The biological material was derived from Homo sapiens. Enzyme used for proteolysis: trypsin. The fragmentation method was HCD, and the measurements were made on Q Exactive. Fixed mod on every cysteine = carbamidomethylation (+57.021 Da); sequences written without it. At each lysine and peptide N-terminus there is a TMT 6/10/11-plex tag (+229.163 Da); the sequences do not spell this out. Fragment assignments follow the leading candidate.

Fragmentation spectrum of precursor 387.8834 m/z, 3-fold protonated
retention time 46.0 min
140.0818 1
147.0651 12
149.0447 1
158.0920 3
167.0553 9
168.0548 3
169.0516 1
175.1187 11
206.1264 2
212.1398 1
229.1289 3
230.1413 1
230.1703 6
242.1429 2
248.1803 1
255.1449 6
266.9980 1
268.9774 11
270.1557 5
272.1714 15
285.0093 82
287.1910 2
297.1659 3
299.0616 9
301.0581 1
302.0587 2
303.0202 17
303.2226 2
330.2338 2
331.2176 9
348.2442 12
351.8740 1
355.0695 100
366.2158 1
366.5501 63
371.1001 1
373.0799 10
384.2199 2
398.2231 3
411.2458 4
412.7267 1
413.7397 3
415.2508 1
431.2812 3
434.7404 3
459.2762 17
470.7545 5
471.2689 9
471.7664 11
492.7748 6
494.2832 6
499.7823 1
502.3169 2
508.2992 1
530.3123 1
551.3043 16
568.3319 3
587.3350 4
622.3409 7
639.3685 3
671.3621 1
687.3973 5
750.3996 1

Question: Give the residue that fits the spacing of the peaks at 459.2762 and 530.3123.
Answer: The gap equals 71.0361 and corresponds to alanine (A), which has a residue mass of 71.0371.

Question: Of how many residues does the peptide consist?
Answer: Peptide length = 8 residues.

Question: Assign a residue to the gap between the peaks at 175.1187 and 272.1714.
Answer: Subtraction gives 97.0527, which matches the residue mass of proline (P) (97.0528).

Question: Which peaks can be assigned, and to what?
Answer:
ion	m/z
y1	175.1187
y2	272.1714
b1	331.2176
b2	459.2762
b3	530.3123
b4	587.3350
y1-NH3	158.0920
y2-NH3	255.1449
y3-NH3	411.2458
y3-NH3^2	206.1264
y5-CH4SO	568.3319
y6-CH4SO	639.3685
a1	303.2226
a2	431.2812
a3	502.3169
prec-CH4SO^3	366.5501
cleaved tag	230.1703

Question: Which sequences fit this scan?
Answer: TQAGM[Oxidation]RPR
ID confidence: confident, 99%

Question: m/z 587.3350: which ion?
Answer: The peak at m/z 587.3350 is b4: the first 4 residues (TQAG), charge 1+.

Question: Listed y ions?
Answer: y1 and y2.

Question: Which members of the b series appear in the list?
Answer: b1, b2, b3 and b4.